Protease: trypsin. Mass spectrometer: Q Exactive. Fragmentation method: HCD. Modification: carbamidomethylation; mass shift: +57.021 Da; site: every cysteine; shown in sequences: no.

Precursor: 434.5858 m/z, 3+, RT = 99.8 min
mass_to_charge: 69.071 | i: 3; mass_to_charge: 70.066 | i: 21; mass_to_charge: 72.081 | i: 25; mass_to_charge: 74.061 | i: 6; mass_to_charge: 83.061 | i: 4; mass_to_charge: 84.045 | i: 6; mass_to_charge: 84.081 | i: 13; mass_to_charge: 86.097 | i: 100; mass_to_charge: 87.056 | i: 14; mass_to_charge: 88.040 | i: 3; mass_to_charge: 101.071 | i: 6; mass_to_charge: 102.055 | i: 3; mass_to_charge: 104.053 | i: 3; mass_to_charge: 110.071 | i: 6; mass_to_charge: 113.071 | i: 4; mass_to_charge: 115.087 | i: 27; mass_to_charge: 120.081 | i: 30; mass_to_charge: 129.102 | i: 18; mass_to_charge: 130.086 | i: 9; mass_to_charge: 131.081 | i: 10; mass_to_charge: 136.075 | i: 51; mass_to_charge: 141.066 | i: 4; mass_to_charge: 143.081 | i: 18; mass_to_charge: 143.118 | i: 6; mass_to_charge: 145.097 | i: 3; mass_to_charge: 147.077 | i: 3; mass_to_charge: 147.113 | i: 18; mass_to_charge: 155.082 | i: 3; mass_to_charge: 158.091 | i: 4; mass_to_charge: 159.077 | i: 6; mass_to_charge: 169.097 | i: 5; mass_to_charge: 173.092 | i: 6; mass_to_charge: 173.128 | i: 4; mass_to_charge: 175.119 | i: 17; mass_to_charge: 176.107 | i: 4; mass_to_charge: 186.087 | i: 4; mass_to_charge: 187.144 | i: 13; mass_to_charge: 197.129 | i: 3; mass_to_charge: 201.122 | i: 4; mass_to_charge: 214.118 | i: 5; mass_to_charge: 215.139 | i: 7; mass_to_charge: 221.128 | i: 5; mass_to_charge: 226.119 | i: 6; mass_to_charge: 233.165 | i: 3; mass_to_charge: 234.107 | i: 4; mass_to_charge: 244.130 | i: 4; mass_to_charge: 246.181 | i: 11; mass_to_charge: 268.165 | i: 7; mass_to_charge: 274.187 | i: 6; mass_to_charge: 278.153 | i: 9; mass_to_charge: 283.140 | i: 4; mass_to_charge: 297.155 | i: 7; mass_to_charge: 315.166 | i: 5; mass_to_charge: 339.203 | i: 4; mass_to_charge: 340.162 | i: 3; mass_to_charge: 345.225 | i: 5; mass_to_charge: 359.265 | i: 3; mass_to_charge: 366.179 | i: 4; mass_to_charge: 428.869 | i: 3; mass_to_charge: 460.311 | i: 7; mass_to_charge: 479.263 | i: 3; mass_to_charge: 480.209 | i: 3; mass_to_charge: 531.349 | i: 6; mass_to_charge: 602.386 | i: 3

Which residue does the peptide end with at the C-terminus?
Lysine [K].

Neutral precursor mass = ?
Taking the proton mass 1.00728 off the m/z and then multiplying by 3 gives 1300.736 Da.

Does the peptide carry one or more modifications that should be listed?
None.

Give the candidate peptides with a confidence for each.
AAATISANAATIVK (almost certain)

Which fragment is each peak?
72.081	immonium V
74.061	y1 2+
84.081	immonium K-NH3
86.097	immonium L/I
87.056	immonium N
115.087	a2
129.102	y1-H2O
130.086	y1-NH3
131.081	int. SA-CO
141.066	int. SA-H2O
143.081	b2
145.097	int. AT-CO
147.113	y1
155.082	int. AT-H2O
158.091	int. AN-CO
159.077	int. SA
173.092	int. AT
173.128	int. IS-CO
186.087	int. AN
187.144	int. TI-CO
197.129	int. TI-H2O
201.122	int. IS
214.118	b3
215.139	int. TI
226.119	int. AAT-H2O
244.130	int. AAT
246.181	y2
297.155	b4-H2O
315.166	b4
359.265	y3
460.311	y4
531.349	y5
602.386	y6

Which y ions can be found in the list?
y1, y2, y3, y4, y5 and y6.

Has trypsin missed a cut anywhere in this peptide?
No.

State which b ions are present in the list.
b2, b3 and b4.